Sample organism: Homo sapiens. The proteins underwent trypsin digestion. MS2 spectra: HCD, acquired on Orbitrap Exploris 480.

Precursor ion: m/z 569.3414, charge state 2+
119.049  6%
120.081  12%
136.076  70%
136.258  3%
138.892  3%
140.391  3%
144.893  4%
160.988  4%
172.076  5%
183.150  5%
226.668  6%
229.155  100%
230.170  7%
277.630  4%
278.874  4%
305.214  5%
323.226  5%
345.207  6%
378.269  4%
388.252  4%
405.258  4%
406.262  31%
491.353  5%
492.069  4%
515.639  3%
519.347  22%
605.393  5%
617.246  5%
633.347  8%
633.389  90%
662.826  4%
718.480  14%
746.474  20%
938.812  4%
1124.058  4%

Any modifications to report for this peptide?
Yes, namely a TMTpro tag on the N-terminus.

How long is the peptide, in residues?
Residue count: 7.

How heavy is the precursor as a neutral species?
Using (m/z − 1.00728) × 2, the mass is 1136.668 Da.

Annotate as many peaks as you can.
| m/z | ion |
|---|---|
| 229.16 | y2 |
| 633.39 | b3 |
| 136.08 | imm(Y) |
| 406.26 | b1 |
| 519.35 | b2 |
| 746.47 | b4 |
| 718.48 | a4 |
| 491.35 | a2 |
| 305.21 | cleaved tag |
| 605.39 | a3 |
| 378.27 | a1 |

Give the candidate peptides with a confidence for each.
{"(+304.21)-TINLYPL": 0.95}